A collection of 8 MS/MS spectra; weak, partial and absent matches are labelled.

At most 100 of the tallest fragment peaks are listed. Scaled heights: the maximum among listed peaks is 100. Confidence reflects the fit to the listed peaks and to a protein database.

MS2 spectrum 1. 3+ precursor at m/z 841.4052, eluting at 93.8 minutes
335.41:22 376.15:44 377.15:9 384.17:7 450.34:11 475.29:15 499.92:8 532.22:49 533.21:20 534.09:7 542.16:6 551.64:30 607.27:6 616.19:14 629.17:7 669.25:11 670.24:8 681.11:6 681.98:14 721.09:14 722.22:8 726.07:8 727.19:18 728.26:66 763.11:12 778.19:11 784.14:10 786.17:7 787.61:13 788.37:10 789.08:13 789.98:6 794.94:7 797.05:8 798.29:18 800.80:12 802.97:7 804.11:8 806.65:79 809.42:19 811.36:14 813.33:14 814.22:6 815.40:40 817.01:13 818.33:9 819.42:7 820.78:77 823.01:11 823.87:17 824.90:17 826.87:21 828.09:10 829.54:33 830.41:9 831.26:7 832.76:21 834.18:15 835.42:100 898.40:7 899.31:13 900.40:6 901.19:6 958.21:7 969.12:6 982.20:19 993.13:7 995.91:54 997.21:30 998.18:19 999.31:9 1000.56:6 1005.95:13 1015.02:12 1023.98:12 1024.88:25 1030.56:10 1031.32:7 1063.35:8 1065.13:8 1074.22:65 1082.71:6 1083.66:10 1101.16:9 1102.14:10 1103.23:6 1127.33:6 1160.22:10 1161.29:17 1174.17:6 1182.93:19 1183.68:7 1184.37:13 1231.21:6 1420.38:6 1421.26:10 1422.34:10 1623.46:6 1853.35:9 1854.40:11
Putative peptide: (tmt)-ETFNLYYMESDDDHGVK(tmt) as its M+1 isotope
Reliability: 0.70
Alternatives: (tmt)-ETFN(deam)LYYMESDDDHGVK(tmt), 0.25
Organism: Mus musculus
Fragment annotation under the best match: 335.41 = y4²⁺, 376.15 = y1, 377.15 = y1 13C, 450.34 = y6²⁺, 475.29 = y2, 532.22 = y3, 533.21 = y3 13C, 542.16 = y8-H2O²⁺, 551.64 = y8²⁺, 607.27 = b3, 616.19 = y9²⁺, 669.25 = y4, 681.11 = y10²⁺, 721.09 = b4, 722.22 = b4 13C, 763.11 = y11²⁺, 784.14 = y5, 802.97 = b11-H2O²⁺, 834.18 = b5, 899.31 = y6, 900.40 = y6 13C, 901.19 = y13²⁺, 958.21 = y14²⁺, 995.91 = b14²⁺, 997.21 = b6, 998.18 = b6 13C, 1015.02 = b15-H2O²⁺, 1023.98 = b15²⁺, 1420.38 = b9

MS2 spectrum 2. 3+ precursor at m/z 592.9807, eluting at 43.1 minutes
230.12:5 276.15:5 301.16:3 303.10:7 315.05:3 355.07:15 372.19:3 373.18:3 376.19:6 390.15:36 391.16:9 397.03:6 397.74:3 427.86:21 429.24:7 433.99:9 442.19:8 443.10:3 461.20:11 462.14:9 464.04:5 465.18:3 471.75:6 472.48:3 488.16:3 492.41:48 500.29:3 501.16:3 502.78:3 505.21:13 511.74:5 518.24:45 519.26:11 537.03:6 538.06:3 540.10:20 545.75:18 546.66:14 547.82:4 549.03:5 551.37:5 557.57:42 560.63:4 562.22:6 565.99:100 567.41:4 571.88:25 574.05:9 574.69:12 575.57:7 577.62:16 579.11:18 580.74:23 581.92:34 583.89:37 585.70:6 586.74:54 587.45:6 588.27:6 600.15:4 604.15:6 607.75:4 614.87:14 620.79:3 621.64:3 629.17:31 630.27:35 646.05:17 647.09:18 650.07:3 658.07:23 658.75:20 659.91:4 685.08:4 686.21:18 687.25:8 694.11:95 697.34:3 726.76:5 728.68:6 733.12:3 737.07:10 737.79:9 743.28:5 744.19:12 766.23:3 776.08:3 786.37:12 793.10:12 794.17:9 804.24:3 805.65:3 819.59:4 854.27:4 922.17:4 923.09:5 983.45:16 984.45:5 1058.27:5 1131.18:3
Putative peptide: (tmt)-AQSLGPAEFQGASQR as its M+1 isotope
Reliability: 0.98
Chemical formula: C73[13C]4H123N22[15N]O25
Explained intensity: 52%
Backbone bonds with an ion: 11 of 14
Organism: Mus musculus
Fragment annotation: 301.16 = b1, 303.10 = y2, 390.15 = y3, 391.16 = y3 13C, 427.86 = b7²⁺, 429.24 = b2, 461.20 = y4, 492.41 = b8²⁺, 518.24 = y5, 519.26 = y5 13C, 545.75 = y10²⁺, 565.99 = b9²⁺, 574.69 = y11²⁺, 586.74 = prec-H2O³⁺, 629.17 = b4, 630.27 = b10²⁺, 646.05 = y6, 658.75 = b11²⁺, 686.21 = b5, 687.25 = b5 13C, 694.11 = b12²⁺, 737.07 = b13²⁺, 793.10 = y7, 854.27 = b7, 922.17 = y8, 983.45 = b8, 984.45 = b8 13C

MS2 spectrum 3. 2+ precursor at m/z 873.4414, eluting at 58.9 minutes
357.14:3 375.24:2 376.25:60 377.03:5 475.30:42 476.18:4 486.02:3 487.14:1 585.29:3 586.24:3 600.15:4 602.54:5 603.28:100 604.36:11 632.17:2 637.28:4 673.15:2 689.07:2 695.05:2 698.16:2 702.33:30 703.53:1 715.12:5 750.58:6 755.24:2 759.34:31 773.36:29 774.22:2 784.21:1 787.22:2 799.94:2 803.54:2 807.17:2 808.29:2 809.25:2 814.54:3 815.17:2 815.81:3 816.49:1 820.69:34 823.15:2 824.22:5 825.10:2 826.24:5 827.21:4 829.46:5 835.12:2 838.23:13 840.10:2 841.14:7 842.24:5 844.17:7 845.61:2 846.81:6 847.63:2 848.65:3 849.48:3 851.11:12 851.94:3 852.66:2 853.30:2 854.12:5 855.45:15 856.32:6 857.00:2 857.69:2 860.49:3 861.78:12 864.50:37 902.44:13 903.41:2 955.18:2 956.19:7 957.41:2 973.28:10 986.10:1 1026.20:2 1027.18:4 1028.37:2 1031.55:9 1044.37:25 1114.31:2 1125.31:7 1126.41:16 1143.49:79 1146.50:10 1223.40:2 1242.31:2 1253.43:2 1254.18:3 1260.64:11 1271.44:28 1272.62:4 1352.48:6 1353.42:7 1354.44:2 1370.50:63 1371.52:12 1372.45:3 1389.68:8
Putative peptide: DIQENDEEAVQVK(tmt)
Reliability: 0.99
Chemical formula: C70[13C]4H121N18[15N]O29
Explained intensity: 75%
Backbone bonds with an ion: 12 of 12
Organism: Mus musculus
Fragment annotation: 357.14 = b3, 376.25 = y1, 475.30 = y2, 476.18 = y2 13C, 486.02 = b4, 585.29 = y3-H2O, 586.24 = y3-NH3, 600.15 = b5, 603.28 = y3, 604.36 = y3 13C, 698.16 = b6-NH3, 702.33 = y4, 715.12 = b6, 759.34 = y11²⁺, 773.36 = y5, 774.22 = y5 13C, 815.81 = y12²⁺, 826.24 = b7-H2O, 844.17 = b7, 864.50 = prec-H2O²⁺, 902.44 = y6, 903.41 = y6 13C, 956.19 = b8-NH3, 973.28 = b8, 1031.55 = y7, 1044.37 = b9, 1125.31 = b10-H2O, 1126.41 = b10-NH3, 1143.49 = b10, 1146.50 = y8, 1260.64 = y9, 1271.44 = b11, 1272.62 = b11 13C, 1352.48 = b12-H2O, 1353.42 = b12-NH3, 1354.44 = b12-NH3 13C, 1370.50 = b12, 1371.52 = b12 13C, 1389.68 = y10

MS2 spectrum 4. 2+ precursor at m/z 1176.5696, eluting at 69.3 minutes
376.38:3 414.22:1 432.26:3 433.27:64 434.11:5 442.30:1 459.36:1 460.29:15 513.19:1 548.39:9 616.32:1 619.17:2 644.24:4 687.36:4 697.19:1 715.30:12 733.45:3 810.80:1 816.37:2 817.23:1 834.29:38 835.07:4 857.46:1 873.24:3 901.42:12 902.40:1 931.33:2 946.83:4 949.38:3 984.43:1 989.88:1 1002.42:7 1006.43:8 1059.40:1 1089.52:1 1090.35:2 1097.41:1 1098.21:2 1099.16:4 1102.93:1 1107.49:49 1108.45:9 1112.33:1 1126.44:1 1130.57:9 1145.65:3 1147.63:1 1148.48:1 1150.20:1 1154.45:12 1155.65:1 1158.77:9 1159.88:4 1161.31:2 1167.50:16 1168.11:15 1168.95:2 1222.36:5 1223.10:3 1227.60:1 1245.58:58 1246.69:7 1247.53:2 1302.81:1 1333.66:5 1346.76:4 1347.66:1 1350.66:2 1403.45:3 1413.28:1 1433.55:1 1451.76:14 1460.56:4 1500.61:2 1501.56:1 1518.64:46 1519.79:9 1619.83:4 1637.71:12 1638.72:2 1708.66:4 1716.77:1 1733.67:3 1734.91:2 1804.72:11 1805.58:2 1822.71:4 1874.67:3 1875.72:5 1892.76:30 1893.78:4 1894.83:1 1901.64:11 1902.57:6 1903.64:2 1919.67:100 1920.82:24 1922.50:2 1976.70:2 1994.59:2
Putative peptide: (tmt)-TEPSAWTQDTGDTNAN(deam)GK(tmt)
Reliability: 0.99
Chemical formula: C93[13C]8H156N24[15N]2O38
Explained intensity: 83%
Backbone bonds with an ion: 15 of 17
Organism: Mus musculus
Fragment annotation: 376.38 = y1, 432.26 = a2, 433.27 = y2, 434.11 = y2 13C, 460.29 = b2, 548.39 = y3, 619.17 = y4, 644.24 = b4, 687.36 = a5, 715.30 = b5, 733.45 = y5, 834.29 = y6, 901.42 = b6, 902.40 = b6 13C, 931.33 = y7-H2O, 946.83 = y16²⁺, 949.38 = y7, 1002.42 = b7, 1006.43 = y8, 1107.49 = y9, 1108.45 = y9 13C, 1130.57 = b8, 1167.50 = prec-H2O²⁺, 1245.58 = b9, 1246.69 = b9 13C, 1333.66 = y11-NH3, 1346.76 = b10, 1347.66 = b10 13C, 1451.76 = y12, 1518.64 = b12, 1519.79 = b12 13C, 1637.71 = y13, 1638.72 = y13 13C, 1708.66 = y14, 1733.67 = b14, 1804.72 = b15, 1805.58 = b15 13C, 1874.67 = y16-H2O, 1875.72 = y16-NH3, 1892.76 = y16, 1893.78 = y16 13C, 1901.64 = b16-H2O, 1902.57 = b16-H2O 13C, 1919.67 = b16, 1920.82 = b16 13C, 1976.70 = b17

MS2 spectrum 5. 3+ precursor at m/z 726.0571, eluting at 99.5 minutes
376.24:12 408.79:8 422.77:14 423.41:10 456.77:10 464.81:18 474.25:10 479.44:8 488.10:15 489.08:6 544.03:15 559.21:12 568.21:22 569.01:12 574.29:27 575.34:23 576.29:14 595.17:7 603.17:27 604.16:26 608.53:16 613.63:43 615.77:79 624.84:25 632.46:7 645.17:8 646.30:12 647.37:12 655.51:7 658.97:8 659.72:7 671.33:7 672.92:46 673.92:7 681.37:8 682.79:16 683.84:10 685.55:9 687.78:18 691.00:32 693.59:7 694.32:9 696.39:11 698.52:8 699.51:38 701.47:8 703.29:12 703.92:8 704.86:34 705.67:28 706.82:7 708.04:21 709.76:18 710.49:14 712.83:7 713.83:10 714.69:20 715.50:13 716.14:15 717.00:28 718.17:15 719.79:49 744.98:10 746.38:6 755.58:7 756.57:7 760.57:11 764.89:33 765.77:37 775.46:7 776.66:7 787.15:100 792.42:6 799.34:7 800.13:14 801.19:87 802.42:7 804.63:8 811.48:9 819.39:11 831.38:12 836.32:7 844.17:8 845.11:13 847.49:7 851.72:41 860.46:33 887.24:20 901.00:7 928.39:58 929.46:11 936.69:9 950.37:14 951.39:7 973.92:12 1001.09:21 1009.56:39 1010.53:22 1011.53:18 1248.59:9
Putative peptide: (tmt)-K(tmt)QELEEELDEAVER as its M+1 isotope
Reliability: 0.99
Chemical formula: C87[13C]8H157N21[15N]2O34
Explained intensity: 22%
Backbone bonds with an ion: 10 of 13
Organism: Mus musculus
Fragment annotation: 422.77 = b3²⁺, 474.25 = y4, 479.44 = b4²⁺, 544.03 = b5²⁺, 603.17 = y5, 608.53 = b6²⁺, 672.92 = b7²⁺, 698.52 = b2-NH3, 719.79 = prec-H2O³⁺, 787.15 = b9²⁺, 831.38 = y7, 851.72 = b10²⁺, 887.24 = b11²⁺, 936.69 = b12²⁺, 1001.09 = b13²⁺

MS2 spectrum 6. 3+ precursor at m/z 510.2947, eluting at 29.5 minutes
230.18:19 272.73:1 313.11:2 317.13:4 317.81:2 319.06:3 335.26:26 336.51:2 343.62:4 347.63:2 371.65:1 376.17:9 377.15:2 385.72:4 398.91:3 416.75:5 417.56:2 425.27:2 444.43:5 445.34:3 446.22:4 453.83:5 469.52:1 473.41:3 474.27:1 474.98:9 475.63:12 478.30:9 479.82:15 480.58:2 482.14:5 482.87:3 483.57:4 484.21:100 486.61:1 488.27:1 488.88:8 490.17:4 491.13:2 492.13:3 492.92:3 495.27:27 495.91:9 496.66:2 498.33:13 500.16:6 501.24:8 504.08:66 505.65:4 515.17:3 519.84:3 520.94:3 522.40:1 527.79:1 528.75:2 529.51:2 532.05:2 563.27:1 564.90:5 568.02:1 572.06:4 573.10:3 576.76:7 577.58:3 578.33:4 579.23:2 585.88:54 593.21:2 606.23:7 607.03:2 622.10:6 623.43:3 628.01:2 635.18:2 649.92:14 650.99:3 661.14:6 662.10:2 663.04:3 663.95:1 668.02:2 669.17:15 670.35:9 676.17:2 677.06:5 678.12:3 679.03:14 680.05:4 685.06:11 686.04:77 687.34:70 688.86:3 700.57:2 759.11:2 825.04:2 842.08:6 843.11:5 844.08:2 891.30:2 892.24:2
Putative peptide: (tmt)-SGFGTYPGRK(tmt) as its M+1 isotope
Reliability: 0.99
Chemical formula: C64[13C]8H112N16[15N]2O18
Explained intensity: 22%
Backbone bonds with an ion: 5 of 9
Organism: Mus musculus
Fragment annotation: 376.17 = y1, 377.15 = y1 13C, 475.63 = y6²⁺, 495.27 = y7-H2O²⁺, 498.33 = b8²⁺, 669.17 = y4-NH3, 679.03 = b5, 680.05 = b5 13C, 686.04 = y4, 842.08 = b6

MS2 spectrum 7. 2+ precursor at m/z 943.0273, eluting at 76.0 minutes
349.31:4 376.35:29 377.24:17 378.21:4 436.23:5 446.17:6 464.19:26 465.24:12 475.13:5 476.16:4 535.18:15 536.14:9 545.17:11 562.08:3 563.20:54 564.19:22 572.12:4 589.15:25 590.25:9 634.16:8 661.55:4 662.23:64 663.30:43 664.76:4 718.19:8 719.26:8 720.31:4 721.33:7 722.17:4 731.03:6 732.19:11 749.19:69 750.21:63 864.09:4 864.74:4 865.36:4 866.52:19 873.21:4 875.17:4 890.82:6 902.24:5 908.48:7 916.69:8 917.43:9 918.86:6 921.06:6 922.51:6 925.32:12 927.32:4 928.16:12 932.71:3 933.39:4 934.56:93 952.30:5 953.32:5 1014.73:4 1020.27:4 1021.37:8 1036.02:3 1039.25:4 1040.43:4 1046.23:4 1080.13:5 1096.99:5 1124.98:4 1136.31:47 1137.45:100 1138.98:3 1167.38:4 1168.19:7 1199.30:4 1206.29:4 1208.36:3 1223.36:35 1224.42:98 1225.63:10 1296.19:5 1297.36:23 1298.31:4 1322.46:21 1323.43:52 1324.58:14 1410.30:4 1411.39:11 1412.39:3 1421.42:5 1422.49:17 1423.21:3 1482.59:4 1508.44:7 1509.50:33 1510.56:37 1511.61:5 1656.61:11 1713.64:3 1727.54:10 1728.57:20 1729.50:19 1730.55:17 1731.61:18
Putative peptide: (tmt)-FSVVSPSSFENVK(tmt)
Reliability: 0.99
Chemical formula: C81[13C]8H139N17[15N]2O25
Explained intensity: 38%
Backbone bonds with an ion: 11 of 12
Organism: Mus musculus
Termini: one end was not made by the enzyme
Fragment annotation: 376.35 = y1, 446.17 = b2-H2O, 464.19 = b2, 475.13 = y2, 535.18 = a3, 545.17 = b3-H2O, 563.20 = b3, 564.19 = b3 13C, 572.12 = y3-NH3, 589.15 = y3, 590.25 = y3 13C, 634.16 = a4, 662.23 = b4, 718.19 = y4, 721.33 = a5, 749.19 = b5, 865.36 = y5, 933.39 = b7, 952.30 = y6, 1020.27 = b8, 1021.37 = y7-H2O, 1039.25 = y7, 1136.31 = y8, 1167.38 = b9, 1223.36 = y9, 1322.46 = y10, 1410.30 = b11, 1509.50 = b12, 1510.56 = b12 13C

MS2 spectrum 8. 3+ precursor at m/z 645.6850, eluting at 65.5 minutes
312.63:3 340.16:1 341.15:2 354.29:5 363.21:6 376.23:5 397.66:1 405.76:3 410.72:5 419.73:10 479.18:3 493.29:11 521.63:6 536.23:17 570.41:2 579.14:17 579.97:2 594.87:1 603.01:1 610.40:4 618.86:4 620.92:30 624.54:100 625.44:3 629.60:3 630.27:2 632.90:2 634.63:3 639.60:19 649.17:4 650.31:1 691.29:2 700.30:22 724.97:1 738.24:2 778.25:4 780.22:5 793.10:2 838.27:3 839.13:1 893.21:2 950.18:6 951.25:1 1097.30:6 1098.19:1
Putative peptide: (tmt)-SLH(cam)TLFGDELC(cam)K(tmt)
Reliability: 0.70
Fragment annotation: 312.63 = b3²⁺, 363.21 = b4²⁺, 376.23 = y1, 419.73 = b5²⁺, 493.29 = b6²⁺, 521.63 = b7²⁺, 536.23 = y2, 579.14 = b8²⁺, 634.63 = b9-H2O²⁺, 639.60 = prec-H2O³⁺, 649.17 = y3, 650.31 = y3 13C, 691.29 = b10-H2O²⁺, 700.30 = b10²⁺, 778.25 = y4, 780.22 = b11²⁺, 838.27 = b5, 839.13 = b5 13C, 893.21 = y5, 950.18 = y6, 951.25 = y6 13C, 1097.30 = y7, 1098.19 = y7 13C

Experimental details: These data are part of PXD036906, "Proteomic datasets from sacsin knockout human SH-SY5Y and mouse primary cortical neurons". Sample species: Mus musculus. Proteins were digested with trypsin. Peptide fragmentation: CID. MS2 resolution: low (0.5 m/z tolerance).